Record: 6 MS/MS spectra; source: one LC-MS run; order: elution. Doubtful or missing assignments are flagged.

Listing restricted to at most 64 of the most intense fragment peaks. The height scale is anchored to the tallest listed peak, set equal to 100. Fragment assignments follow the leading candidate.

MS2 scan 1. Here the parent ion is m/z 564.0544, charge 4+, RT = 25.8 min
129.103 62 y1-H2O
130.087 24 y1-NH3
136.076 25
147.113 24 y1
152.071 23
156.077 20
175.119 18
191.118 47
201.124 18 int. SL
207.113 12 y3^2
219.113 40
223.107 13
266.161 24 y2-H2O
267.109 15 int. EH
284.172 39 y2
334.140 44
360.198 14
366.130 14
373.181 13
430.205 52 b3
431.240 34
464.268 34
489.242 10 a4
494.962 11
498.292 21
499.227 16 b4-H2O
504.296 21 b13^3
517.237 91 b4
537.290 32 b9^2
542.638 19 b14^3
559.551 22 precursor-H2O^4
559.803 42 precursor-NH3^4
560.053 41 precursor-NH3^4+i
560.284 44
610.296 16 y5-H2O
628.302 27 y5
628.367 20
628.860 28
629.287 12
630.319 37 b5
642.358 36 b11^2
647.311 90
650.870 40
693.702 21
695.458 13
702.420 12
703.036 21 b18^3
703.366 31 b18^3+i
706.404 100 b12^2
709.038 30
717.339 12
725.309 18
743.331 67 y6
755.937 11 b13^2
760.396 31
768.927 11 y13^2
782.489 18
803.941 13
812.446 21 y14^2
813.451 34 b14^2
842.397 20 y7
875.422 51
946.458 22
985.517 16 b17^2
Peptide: [+57.0215]-RTDSLSSLRPIKVDSQEHK (60%); alternatively RTD[+57.0215]SLSSLRPIKVDSQEHK (5%)
The doubt is over which residue is modified.

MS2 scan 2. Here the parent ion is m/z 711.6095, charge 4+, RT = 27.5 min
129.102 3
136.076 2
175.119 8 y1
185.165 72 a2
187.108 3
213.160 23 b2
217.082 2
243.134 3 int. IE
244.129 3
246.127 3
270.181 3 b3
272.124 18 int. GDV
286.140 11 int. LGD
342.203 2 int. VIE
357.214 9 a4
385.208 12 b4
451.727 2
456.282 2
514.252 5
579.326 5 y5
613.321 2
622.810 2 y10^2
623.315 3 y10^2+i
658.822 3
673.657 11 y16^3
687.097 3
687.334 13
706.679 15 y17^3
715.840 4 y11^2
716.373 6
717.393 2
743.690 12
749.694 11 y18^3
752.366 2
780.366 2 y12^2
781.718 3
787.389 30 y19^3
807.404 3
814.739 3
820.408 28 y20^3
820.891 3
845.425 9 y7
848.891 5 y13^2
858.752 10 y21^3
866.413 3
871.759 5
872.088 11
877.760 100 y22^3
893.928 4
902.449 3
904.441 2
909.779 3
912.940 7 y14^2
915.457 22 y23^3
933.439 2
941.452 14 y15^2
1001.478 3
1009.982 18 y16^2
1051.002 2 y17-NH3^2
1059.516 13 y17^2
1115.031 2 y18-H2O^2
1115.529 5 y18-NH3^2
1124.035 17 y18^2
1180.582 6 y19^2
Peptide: VLGDVIEVHGKHEE[+57.0215]RQDEHGFISR (20%); alternatively VLGDVIEVHGKHEERQDE[+57.0215]HGFISR (15%); alternatively VLGDVIEVHGKHE[+57.0215]ERQDEHGFISR (15%); alternatively VLGDVIEVHGKHEERQDEH[+57.0215]GFISR (10%)
The doubt is over which residue is modified.

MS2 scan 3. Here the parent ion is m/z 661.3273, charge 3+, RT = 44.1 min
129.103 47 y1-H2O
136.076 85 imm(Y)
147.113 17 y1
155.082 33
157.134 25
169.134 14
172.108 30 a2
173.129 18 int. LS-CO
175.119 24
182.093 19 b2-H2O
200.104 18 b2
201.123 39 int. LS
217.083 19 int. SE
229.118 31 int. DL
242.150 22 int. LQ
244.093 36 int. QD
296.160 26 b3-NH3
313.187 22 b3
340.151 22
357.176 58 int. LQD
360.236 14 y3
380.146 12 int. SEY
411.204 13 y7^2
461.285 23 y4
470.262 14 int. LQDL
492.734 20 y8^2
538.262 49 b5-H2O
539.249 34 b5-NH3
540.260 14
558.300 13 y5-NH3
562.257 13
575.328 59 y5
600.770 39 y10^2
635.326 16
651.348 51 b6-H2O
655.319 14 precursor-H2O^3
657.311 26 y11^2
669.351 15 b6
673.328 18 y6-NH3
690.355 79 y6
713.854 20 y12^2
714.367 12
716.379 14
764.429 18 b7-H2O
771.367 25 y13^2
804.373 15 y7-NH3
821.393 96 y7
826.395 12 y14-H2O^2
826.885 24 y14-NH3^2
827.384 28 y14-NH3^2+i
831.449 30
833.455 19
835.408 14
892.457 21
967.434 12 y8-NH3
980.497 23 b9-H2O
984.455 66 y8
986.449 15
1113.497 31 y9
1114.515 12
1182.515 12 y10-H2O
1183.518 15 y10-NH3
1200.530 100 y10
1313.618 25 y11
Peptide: QALQDLLSEYMN[+0.9840]NTGRK (98%)
Modified residues: deamidation on N12; Precursor error: +1.3 ppm; Residues the ladder does not order: Q1-A2, G15-R16

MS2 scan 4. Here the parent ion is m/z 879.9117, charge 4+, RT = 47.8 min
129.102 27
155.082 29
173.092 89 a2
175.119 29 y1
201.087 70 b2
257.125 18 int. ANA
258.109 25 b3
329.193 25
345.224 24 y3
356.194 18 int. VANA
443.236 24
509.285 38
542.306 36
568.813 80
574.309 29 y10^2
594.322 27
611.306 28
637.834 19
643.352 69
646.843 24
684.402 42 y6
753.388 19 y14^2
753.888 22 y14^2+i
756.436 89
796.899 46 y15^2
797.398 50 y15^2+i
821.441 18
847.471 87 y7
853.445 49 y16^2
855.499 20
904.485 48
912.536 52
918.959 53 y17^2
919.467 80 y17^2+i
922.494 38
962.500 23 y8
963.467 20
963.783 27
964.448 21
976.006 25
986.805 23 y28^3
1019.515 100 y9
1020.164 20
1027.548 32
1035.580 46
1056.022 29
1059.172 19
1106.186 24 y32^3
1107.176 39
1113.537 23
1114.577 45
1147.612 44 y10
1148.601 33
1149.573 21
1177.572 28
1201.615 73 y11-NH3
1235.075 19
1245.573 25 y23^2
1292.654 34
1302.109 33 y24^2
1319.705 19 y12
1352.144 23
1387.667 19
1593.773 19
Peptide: AEGSDVANAVLDGADC[+57.0215]IMLSGETAKGDYPLEAVR plus a sodium ion in place of a proton (+21.982 Da), site not determined (90%)

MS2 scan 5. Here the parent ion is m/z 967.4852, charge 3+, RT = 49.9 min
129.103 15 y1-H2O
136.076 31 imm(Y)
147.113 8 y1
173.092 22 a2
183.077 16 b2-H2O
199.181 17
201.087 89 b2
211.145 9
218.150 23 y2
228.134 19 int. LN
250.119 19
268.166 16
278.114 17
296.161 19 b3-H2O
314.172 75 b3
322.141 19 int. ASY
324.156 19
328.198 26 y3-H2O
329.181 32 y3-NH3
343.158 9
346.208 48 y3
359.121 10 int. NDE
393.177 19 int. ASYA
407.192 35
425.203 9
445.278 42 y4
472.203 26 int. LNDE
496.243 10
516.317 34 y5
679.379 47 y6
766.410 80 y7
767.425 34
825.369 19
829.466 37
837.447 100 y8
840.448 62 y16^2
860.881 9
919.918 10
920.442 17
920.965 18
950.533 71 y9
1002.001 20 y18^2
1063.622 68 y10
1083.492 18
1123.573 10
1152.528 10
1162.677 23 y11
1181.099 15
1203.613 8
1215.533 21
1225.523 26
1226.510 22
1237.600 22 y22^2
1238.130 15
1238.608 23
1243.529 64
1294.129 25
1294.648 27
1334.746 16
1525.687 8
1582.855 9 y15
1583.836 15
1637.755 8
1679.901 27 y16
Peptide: EAILNDEIYC[+57.0215]PPETAVLLASYAVQAK plus a sodium ion in place of a proton (+21.982 Da), site not determined (90%)

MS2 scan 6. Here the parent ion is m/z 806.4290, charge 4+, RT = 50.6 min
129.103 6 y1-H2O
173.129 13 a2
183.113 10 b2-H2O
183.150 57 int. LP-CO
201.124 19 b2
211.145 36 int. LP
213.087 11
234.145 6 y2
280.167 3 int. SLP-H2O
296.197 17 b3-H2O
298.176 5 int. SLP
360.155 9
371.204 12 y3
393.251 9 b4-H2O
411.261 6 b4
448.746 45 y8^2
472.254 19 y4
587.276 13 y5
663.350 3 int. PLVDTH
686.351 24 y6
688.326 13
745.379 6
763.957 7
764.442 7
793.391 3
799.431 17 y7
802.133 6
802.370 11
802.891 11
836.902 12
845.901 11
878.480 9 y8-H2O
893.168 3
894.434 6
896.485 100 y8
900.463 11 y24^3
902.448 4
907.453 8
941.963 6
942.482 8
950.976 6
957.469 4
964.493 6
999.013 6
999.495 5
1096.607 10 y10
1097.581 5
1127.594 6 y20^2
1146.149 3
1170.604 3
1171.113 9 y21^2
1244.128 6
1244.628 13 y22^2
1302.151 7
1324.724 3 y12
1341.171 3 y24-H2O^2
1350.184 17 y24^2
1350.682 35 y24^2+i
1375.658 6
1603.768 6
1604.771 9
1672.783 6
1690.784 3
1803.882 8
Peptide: ISLPLPNFSSLN[+0.9840]LRETN[+0.9840]LDSLPLVDTHSK (55%); alternatively ISLPLPN[+0.9840]FSSLNLRETN[+0.9840]LDSLPLVDTHSK (10%); alternatively ISLPLPN[+0.9840]FSSLN[+0.9840]LRETNLDSLPLVDTHSK (10%)
The doubt is over which residue is modified.

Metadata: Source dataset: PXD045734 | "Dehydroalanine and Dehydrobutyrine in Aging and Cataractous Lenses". Source organism: Homo sapiens. Experimental condition: material: lens fiber cells; extract: urea-insoluble fraction. The proteins had been digested by trypsin. Instrument: Q Exactive (fragmentation by HCD).